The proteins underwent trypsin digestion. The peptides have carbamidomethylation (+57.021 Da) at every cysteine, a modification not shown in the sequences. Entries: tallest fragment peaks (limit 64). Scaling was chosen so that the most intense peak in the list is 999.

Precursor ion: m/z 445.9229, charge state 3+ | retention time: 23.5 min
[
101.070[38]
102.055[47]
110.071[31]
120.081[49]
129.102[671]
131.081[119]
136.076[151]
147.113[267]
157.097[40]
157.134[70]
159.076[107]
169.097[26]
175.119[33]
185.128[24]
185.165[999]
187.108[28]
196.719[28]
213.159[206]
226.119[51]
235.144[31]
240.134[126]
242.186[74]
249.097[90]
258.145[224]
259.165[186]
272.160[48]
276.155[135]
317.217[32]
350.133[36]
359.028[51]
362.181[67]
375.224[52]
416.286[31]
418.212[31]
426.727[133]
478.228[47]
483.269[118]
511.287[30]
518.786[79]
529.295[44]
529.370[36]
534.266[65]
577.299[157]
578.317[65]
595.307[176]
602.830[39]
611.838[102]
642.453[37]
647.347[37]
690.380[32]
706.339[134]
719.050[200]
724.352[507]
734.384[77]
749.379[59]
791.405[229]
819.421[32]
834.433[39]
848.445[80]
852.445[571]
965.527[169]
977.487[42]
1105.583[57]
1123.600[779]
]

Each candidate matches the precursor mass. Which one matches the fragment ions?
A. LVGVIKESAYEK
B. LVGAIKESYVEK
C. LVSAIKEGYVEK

It's C: LVSAIKEGYVEK. Matched b and y ions: 5 for A, 6 for B and 13 for C.

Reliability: 0.99
Annotated peaks:
185.165 a2
1123.600 y10
129.102 y1-H2O
852.445 y7
724.352 y6
147.113 y1
258.145 y2-H2O
213.159 b2
595.307 y5
965.527 y8
577.299 y5-H2O
136.076 imm Y
276.155 y2
706.339 y6-H2O
426.727 y7++
131.081 internal SA-CO
483.269 y8++
159.076 internal SA
611.838 y11++
518.786 y9++
242.186 internal IK
157.134 internal AI-CO
1105.583 y10-H2O
375.224 y3
272.160 internal SAI
478.228 internal KEGY
102.055 imm E
834.433 y7-H2O
602.830 y11-H2O++
350.133 internal EGY
418.212 y7-NH3++
187.108 internal VS
169.097 internal VS-H2O
185.128 internal AI